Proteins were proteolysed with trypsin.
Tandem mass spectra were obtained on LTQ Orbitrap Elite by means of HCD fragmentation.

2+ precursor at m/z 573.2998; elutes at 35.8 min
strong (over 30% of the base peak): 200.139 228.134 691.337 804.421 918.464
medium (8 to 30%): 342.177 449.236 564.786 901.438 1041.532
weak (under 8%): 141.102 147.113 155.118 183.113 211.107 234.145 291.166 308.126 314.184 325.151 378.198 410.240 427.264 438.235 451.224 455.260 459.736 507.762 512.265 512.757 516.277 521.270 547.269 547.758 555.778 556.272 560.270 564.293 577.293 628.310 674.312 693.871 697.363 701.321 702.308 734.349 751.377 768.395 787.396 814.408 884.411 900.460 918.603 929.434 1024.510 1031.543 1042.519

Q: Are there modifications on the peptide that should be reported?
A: No, there is none to report.

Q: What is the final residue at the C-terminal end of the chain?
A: Residue: lysine (K).

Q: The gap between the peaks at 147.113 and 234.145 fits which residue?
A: Delta = 87.032; match: serine (S) (residue mass 87.032).

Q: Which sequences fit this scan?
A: NLNINQASGSK
Confidence in the match: near certain, 99%

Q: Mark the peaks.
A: 918.464 [y9] | 200.139 [a2] | 228.134 [b2] | 691.337 [y7] | 804.421 [y8] | 342.177 [b3] | 564.786 [p-NH3(2+)] | 901.438 [y9-NH3] | 449.236 [y5] | 577.293 [y6] | 378.198 [y4] | 516.277 [y10(2+)] | 291.166 [y3] | 325.151 [b3-NH3] | 455.260 [b4] | 564.293 [p-H2O(2+)] | 507.762 [y10-NH3(2+)] | 674.312 [y7-NH3] | 459.736 [y9(2+)] | 211.107 [b2-NH3] | 314.184 [a3] | 427.264 [a4] | 900.460 [y9-H2O] | 147.113 [y1] | 1031.543 [y10] | 768.395 [b7] | 697.363 [b6] | 451.224 [y9-NH3(2+)] | 438.235 [b4-NH3] | 234.145 [y2] | 787.396 [y8-NH3] | 751.377 [b7-NH3] | 560.270 [y6-NH3]

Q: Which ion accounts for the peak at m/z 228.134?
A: The ion at m/z 228.134 is b2, corresponding to the first 2 residues (NL), charge 1+.

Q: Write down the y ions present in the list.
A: y1, y2, y3, y4, y5, y6, y7, y8, y9 and y10.

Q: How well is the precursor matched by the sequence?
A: Theory gives m/z 573.2991; the error is then +1.2 ppm.